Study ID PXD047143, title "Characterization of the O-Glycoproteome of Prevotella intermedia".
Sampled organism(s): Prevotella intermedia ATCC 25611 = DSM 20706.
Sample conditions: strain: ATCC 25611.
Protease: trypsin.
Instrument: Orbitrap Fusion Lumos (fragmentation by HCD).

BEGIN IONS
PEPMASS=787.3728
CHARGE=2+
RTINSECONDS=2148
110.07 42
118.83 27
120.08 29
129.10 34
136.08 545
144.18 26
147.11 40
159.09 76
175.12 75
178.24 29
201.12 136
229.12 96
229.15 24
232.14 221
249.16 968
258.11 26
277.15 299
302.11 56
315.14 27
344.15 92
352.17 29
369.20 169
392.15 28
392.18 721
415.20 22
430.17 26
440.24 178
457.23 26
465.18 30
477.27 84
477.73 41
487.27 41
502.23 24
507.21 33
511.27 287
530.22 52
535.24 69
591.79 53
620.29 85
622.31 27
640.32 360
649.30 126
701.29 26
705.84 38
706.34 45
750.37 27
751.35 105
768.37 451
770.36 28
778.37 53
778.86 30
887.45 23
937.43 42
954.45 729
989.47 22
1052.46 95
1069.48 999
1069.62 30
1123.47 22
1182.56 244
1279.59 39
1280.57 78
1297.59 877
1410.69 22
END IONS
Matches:
* YIDIDWQEAAHGR - 99%
Modified residues: none; Elemental formula: C70H100N20O22; Monoisotopic mass: 1572.7321 Da; Error: -0.7 ppm; Share of listed intensity explained: 94%; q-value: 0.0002; Neutral mass: 1572.731 Da; Order taken from the database: none
Assignments: 175.12 -> y1, 232.14 -> y2, 369.20 -> y3, 440.24 -> y4, 511.27 -> y5, 640.32 -> y6, 768.37 -> y7, 954.45 -> y8, 477.73 -> y8²⁺, 1069.48 -> y9, 535.24 -> y9²⁺, 1182.56 -> y10, 591.79 -> y10²⁺, 1297.59 -> y11, 649.30 -> y11²⁺, 1410.69 -> y12, 705.84 -> y12²⁺, 277.15 -> b2, 392.18 -> b3, 620.29 -> b5, 352.17 -> y3-NH3, 622.31 -> y6-H2O, 750.37 -> y7-H2O, 751.35 -> y7-NH3, 937.43 -> y8-NH3, 1052.46 -> y9-NH3, 1279.59 -> y11-H2O, 1280.57 -> y11-NH3, 249.16 -> a2, 778.37 -> parent-H2O²⁺, 778.86 -> parent-NH3²⁺, 201.12 -> internal ID-CO, 229.12 -> internal ID, 258.11 -> internal QE, 302.11 -> internal DW, 315.14 -> internal WQ, 344.15 -> internal DID, 415.20 -> internal IDW, 430.17 -> internal DWQ, 457.23 -> internal IDID, 530.22 -> internal DIDW, 110.07 -> imm(H), 136.08 -> imm(Y), 159.09 -> imm(W), 706.34 -> y12²⁺+i